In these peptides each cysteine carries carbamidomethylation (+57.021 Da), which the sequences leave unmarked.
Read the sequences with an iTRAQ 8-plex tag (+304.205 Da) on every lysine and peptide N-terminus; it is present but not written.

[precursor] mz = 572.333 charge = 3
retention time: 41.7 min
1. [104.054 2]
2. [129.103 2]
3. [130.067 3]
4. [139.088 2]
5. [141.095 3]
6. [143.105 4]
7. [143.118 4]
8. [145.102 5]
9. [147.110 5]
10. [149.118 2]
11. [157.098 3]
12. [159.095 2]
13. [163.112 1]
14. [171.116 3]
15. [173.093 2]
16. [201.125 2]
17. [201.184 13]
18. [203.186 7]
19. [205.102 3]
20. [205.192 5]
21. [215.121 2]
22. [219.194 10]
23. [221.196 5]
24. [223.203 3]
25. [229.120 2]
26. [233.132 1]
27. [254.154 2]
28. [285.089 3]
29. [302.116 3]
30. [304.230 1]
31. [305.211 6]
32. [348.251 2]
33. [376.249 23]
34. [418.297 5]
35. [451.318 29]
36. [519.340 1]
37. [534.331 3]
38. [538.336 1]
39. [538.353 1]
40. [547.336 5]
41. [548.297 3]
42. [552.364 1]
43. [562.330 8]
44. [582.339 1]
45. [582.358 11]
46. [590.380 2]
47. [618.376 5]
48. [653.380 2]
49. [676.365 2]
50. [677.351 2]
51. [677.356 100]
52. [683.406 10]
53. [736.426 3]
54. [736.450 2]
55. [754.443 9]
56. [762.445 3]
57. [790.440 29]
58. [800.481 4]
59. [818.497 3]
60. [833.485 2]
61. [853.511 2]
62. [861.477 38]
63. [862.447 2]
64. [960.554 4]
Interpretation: LEAISIMDSK, 0.90
Modifications: only the fixed ones; Formula: C61[13C]14H131N17[15N]2O23S; Share of listed intensity explained: 15%; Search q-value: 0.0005; Source protein: Valine--tRNA ligase (Vars1, Q9Z1Q9); Location: 608-617; Protein's organism: Mus musculus; Neutral mass: 1713.977 Da; Residues the ladder does not order: I4-S5, I6-M7
Ions assigned: [(104.054, "imm(M)"), (305.211, "whole tag"), (418.297, "b1"), (451.318, "y1"), (519.340, "a2"), (538.353, "y2"), (547.336, "b2"), (590.380, "a3"), (618.376, "b3"), (653.380, "y3"), (800.481, "b5-H2O"), (818.497, "b5")]
Looks chimeric with: AWDIAVATMK (3+, m/z 572.00): b2 562.330, y2 582.358, b3 677.356, y3 683.406, y4 754.443, b4 790.440, y5 853.511, b5 861.477

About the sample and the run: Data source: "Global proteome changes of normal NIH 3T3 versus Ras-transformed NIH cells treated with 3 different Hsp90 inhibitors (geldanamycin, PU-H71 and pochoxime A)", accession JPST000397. Sample species: Mus musculus. Recorded for this sample: material: cultured fibroblast cells; time: 24 h treatment; medium: DMEM with 10% fetal bovine serum; mixed in run: normal NIH-3T3 and Ras-transformed NIH-3T3 cells treated with vehicle (DMSO), geldanamycin, PU-H71 or pochoxime A. Proteolysis was carried out with trypsin. The instrument in this experiment was TripleTOF 5600.